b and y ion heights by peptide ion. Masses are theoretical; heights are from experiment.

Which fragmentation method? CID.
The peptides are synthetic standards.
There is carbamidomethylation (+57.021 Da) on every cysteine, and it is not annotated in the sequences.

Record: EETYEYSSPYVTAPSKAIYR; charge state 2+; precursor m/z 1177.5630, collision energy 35
338.182 = 0.017 = y2
360.140 = 0.009 = b3
451.266 = 0.024 = y3
522.303 = 0.071 = y4
523.203 = 0.032 = b4
553.322 = 0.011 = y10^2
650.398 = 0.032 = y5
652.246 = 0.043 = b5
683.380 = 0.040 = y12^2
726.896 = 0.058 = y13^2
737.430 = 0.024 = y6
770.412 = 0.044 = y14^2
815.309 = 0.052 = b6
834.483 = 0.727 = y7
851.944 = 0.122 = y15^2
902.341 = 0.020 = b7
905.520 = 0.375 = y8
916.915 = 0.083 = b16^2
989.373 = 0.077 = b8
997.997 = 0.017 = y17^2
1006.568 = 0.608 = y9
1008.975 = 0.065 = b18^2
1086.426 = 0.021 = b9
1090.507 = 0.004 = b19^2
1105.636 = 0.163 = y10
1113.042 = 0.034 = y19^2
1249.490 = 0.017 = b10
1268.700 = 0.079 = y11
1348.558 = 0.052 = b11
1365.753 = 1.000 = y12
1449.606 = 0.022 = b12
1452.785 = 0.303 = y13
1520.643 = 0.019 = b13
1539.817 = 0.279 = y14
1702.880 = 0.130 = y15
1831.922 = 0.025 = y16
1832.823 = 0.031 = b16
1903.860 = 0.008 = b17
1994.986 = 0.004 = y17

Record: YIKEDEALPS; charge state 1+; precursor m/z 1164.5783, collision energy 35
387.224 = 0.002 = y4
405.250 = 0.001 = b3
516.266 = 0.004 = y5
534.292 = 0.016 = b4
631.293 = 0.003 = y6
649.319 = 0.020 = b5
760.336 = 0.007 = y7
778.362 = 0.037 = b6
849.399 = 0.065 = b7
888.431 = 0.019 = y8
962.483 = 1.000 = b8
1059.536 = 0.037 = b9

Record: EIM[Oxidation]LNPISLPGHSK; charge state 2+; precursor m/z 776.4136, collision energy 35
234.145 = 0.015 = y2
243.134 = 0.009 = b2
363.201 = 0.005 = y7^2
371.204 = 0.019 = y3
390.169 = 0.091 = b3
428.225 = 0.020 = y4
468.269 = 0.014 = y9^2
503.253 = 0.025 = b4
525.278 = 0.517 = y5
525.291 = 0.517 = y10^2
617.296 = 0.151 = b5
638.362 = 0.127 = y6
655.350 = 0.120 = y12^2
703.361 = 0.036 = b13^2
711.892 = 0.070 = y13^2
714.349 = 0.044 = b6
725.394 = 0.194 = y7
827.433 = 0.059 = b7
838.478 = 0.040 = y8
914.465 = 0.056 = b8
935.531 = 1.000 = y9
1027.549 = 0.110 = b9
1049.574 = 0.236 = y10
1124.602 = 0.013 = b10
1162.658 = 0.117 = y11
1181.623 = 0.006 = b11
1309.693 = 0.016 = y12
1318.682 = 0.045 = b12
1405.714 = 0.030 = b13
1422.777 = 0.008 = y13

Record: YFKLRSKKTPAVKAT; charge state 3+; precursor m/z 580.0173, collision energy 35
191.103 = 0.048 = y2
245.155 = 0.001 = y5^2
293.682 = 0.070 = y6^2
311.139 = 0.060 = b2
319.198 = 0.074 = y3
344.205 = 0.022 = y7^2
354.713 = 0.015 = b5^2
398.229 = 0.019 = b6^2
408.253 = 0.057 = y8^2
418.266 = 0.047 = y4
439.234 = 0.018 = b3
462.277 = 0.221 = b7^2
472.300 = 0.025 = y9^2
489.303 = 0.038 = y5
515.816 = 0.023 = y10^2
526.324 = 0.560 = b8^2
552.318 = 0.065 = b4
586.356 = 0.111 = y6
593.867 = 0.024 = y11^2
625.374 = 0.039 = b10^2
650.409 = 0.140 = y12^2
660.893 = 0.096 = b11^2
687.404 = 0.150 = y7
708.419 = 0.025 = b5
710.427 = 0.805 = b12^2
714.456 = 0.451 = y13^2
774.475 = 1.000 = b13^2
787.991 = 0.085 = y14^2
795.451 = 0.010 = b6
809.993 = 0.177 = b14^2
815.499 = 0.043 = y8
923.546 = 0.169 = b7
943.594 = 0.013 = y9
1030.625 = 0.004 = y10
1051.641 = 0.037 = b8
1152.689 = 0.017 = b9
1249.742 = 0.001 = b10
1320.779 = 0.002 = b11

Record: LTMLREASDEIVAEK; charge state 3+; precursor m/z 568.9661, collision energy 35
174.100 = 0.001 = y3^2
215.139 = 0.070 = b2
276.155 = 0.009 = y2
280.176 = 0.003 = y5^2
308.186 = 0.004 = b5^2
344.697 = 0.003 = y6^2
346.180 = 0.007 = b3
347.193 = 0.036 = y3
372.707 = 0.008 = b6^2
402.211 = 0.014 = y7^2
408.226 = 0.041 = b7^2
446.261 = 0.091 = y4
451.742 = 0.009 = b8^2
459.264 = 0.012 = b4
481.245 = 0.011 = y9^2
509.255 = 0.029 = b9^2
545.767 = 0.014 = y10^2
559.345 = 0.119 = y5
573.777 = 0.018 = b10^2
615.365 = 0.010 = b5
623.817 = 0.037 = y11^2
630.319 = 0.060 = b11^2
680.359 = 0.182 = y12^2
688.388 = 0.042 = y6
715.371 = 0.028 = b13^2
744.407 = 0.016 = b6
745.880 = 1.000 = y13^2
779.893 = 0.019 = b14^2
796.403 = 0.202 = y14^2
803.415 = 0.049 = y7
815.444 = 0.019 = b7
890.447 = 0.057 = y8
902.476 = 0.012 = b8
961.484 = 0.003 = y9
1017.503 = 0.006 = b9
1090.526 = 0.004 = y10
1146.546 = 0.011 = b10
1246.627 = 0.001 = y11
1259.630 = 0.004 = b11

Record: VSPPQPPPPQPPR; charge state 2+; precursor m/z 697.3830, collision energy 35
284.160 = 0.001 = b3
346.198 = 0.001 = y6^2
369.224 = 0.007 = y3
381.213 = 0.001 = b4
394.724 = 0.002 = y7^2
443.251 = 0.006 = y8^2
497.283 = 0.001 = y4
507.280 = 0.002 = y9^2
509.272 = 0.054 = b5
555.806 = 0.003 = y10^2
594.336 = 0.001 = y5
604.333 = 1.000 = y11^2
606.325 = 0.008 = b6
647.849 = 0.013 = y12^2
691.389 = 0.001 = y6
788.441 = 0.007 = y7
800.430 = 0.001 = b8
885.494 = 0.111 = y8
897.483 = 0.001 = b9
1013.553 = 0.001 = y9
1025.542 = 0.011 = b10
1110.605 = 0.010 = y10
1122.594 = 0.001 = b11
1207.658 = 0.002 = y11
1219.647 = 0.001 = b12

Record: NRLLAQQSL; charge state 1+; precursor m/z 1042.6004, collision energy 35
347.193 = 0.040 = y3
384.235 = 0.128 = b3
475.251 = 0.068 = y4
497.319 = 0.181 = b4
546.288 = 0.115 = y5
568.357 = 0.322 = b5
659.372 = 0.096 = y6
696.415 = 0.504 = b6
772.456 = 0.159 = y7
824.474 = 0.542 = b7
911.506 = 1.000 = b8
928.557 = 0.449 = y8

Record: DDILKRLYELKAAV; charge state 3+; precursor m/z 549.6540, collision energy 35
189.123 = 0.033 = y2
231.061 = 0.059 = b2
251.173 = 0.001 = y5^2
260.160 = 0.013 = y3
293.166 = 0.004 = b5^2
344.145 = 0.145 = b3
371.216 = 0.038 = b6^2
388.255 = 0.032 = y4
397.226 = 0.012 = y7^2
427.758 = 0.031 = b7^2
457.229 = 0.076 = b4
501.340 = 0.463 = y5
509.290 = 0.042 = b8^2
531.819 = 0.212 = y9^2
573.811 = 0.045 = b9^2
585.324 = 0.007 = b5
595.866 = 0.361 = y10^2
630.353 = 0.184 = b10^2
630.382 = 0.184 = y6
652.408 = 1.000 = y11^2
694.401 = 0.469 = b11^2
708.951 = 0.296 = y12^2
729.919 = 0.214 = b12^2
741.425 = 0.018 = b6
765.438 = 0.233 = b13^2
766.464 = 0.052 = y13^2
793.445 = 0.051 = y7
854.509 = 0.013 = b7
906.529 = 0.021 = y8
1017.573 = 0.010 = b8
1062.631 = 0.002 = y9
1146.615 = 0.015 = b9
1190.726 = 0.001 = y10
1259.699 = 0.015 = b10
1303.810 = 0.001 = y11
1387.794 = 0.001 = b11

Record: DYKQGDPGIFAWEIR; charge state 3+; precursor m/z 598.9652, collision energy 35
175.119 = 0.025 = y1
204.100 = 0.002 = b3^2
209.126 = 0.003 = y3^2
268.129 = 0.015 = b4^2
279.098 = 0.021 = b2
288.203 = 0.197 = y2
302.166 = 0.030 = y4^2
337.685 = 0.037 = y5^2
354.153 = 0.006 = b6^2
407.193 = 0.030 = b3
411.219 = 0.603 = y6^2
417.246 = 0.167 = y3
431.190 = 0.029 = b8^2
467.761 = 0.073 = y7^2
487.733 = 1.000 = b9^2
496.272 = 0.016 = y8^2
535.251 = 0.052 = b4
544.798 = 0.145 = y9^2
561.267 = 0.601 = b10^2
592.273 = 0.090 = b5
602.311 = 0.001 = y10^2
603.325 = 0.108 = y4
630.822 = 0.022 = y11^2
674.362 = 0.356 = y5
689.825 = 0.231 = b12^2
694.852 = 0.018 = y12^2
707.299 = 0.154 = b6
754.346 = 0.209 = b13^2
758.899 = 0.035 = y13^2
804.352 = 0.033 = b7
810.888 = 0.119 = b14^2
821.430 = 0.669 = y6
840.431 = 0.013 = y14^2
861.374 = 0.111 = b8
934.515 = 0.016 = y7
974.458 = 0.275 = b9
991.536 = 0.006 = y8
1088.589 = 0.004 = y9
1121.526 = 0.021 = b10
1192.563 = 0.013 = b11
1378.643 = 0.001 = b12

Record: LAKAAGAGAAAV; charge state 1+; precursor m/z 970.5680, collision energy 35
313.223 = 0.004 = b3
384.261 = 0.020 = b4
388.219 = 0.002 = y5
455.298 = 0.063 = b5
459.256 = 0.005 = y6
512.319 = 0.071 = b6
516.278 = 0.029 = y7
583.356 = 0.197 = b7
587.315 = 0.050 = y8
640.378 = 0.093 = b8
658.352 = 0.045 = y9
711.415 = 0.392 = b9
782.452 = 0.682 = b10
786.447 = 0.134 = y10
853.489 = 1.000 = b11
857.484 = 0.013 = y11

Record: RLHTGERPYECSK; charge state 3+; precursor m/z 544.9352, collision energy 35
204.129 = 0.024 = b3^2
234.145 = 0.098 = y2
254.653 = 0.026 = b4^2
262.113 = 0.015 = y4^2
270.192 = 0.035 = b2
283.164 = 0.030 = b5^2
347.685 = 0.031 = b6^2
392.171 = 0.064 = y6^2
394.175 = 0.256 = y3
407.251 = 0.119 = b3
425.736 = 0.341 = b7^2
470.221 = 0.258 = y7^2
474.262 = 0.110 = b8^2
508.299 = 0.175 = b4
523.218 = 0.188 = y4
534.743 = 0.135 = y8^2
555.794 = 0.114 = b9^2
563.253 = 0.050 = y9^2
565.320 = 0.056 = b5
613.777 = 0.064 = y10^2
620.315 = 1.000 = b10^2
682.307 = 0.115 = y11^2
686.281 = 0.183 = y5
694.363 = 0.232 = b6
700.330 = 0.349 = b11^2
738.849 = 0.143 = y12^2
743.846 = 0.585 = b12^2
783.334 = 0.388 = y6
850.464 = 0.025 = b7
1068.478 = 0.004 = y8
1110.580 = 0.001 = b9
1125.499 = 0.014 = y9
1226.547 = 0.010 = y10
1363.606 = 0.004 = y11

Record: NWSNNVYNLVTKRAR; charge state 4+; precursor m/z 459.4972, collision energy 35
134.757 = 0.001 = y3^3
175.119 = 0.004 = y1
177.456 = 0.001 = y4^3
211.138 = 0.001 = y5^3
244.161 = 0.001 = y6^3
246.156 = 0.001 = y2
281.856 = 0.002 = y7^3
301.130 = 0.059 = b2
316.204 = 0.004 = y5^2
319.870 = 0.006 = y8^3
365.738 = 0.018 = y6^2
374.224 = 0.036 = y9^3
388.162 = 0.003 = b3
402.257 = 0.003 = y3
407.247 = 0.012 = y10^3
422.280 = 0.026 = y7^2
445.261 = 0.036 = y11^3
479.301 = 0.092 = y8^2
483.276 = 0.046 = y12^3
502.204 = 0.005 = b4
512.286 = 1.000 = y13^3
530.611 = 0.004 = b13^3
554.290 = 0.002 = b14^3
560.833 = 0.457 = y9^2
574.313 = 0.154 = y14^3
610.367 = 0.023 = y10^2
616.247 = 0.058 = b5
631.400 = 0.002 = y5
667.389 = 0.013 = y11^2
715.316 = 0.013 = b6
717.362 = 0.002 = b12^2
724.410 = 0.006 = y12^2
730.468 = 0.001 = y6
767.926 = 0.002 = y13^2
843.552 = 0.001 = y7
878.379 = 0.001 = b7
957.595 = 0.001 = y8
992.422 = 0.001 = b8
1105.506 = 0.001 = b9

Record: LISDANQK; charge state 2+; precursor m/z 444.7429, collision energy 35
147.113 = 0.003 = y1
227.175 = 0.249 = b2
230.629 = 0.002 = y4^2
275.171 = 0.003 = y2
314.207 = 0.020 = b3
331.659 = 0.016 = y6^2
388.201 = 0.013 = y7^2
389.214 = 0.013 = y3
429.234 = 0.030 = b4
460.251 = 0.023 = y4
500.271 = 0.009 = b5
575.278 = 0.036 = y5
614.314 = 0.007 = b6
662.310 = 1.000 = y6
742.373 = 0.008 = b7
775.394 = 0.018 = y7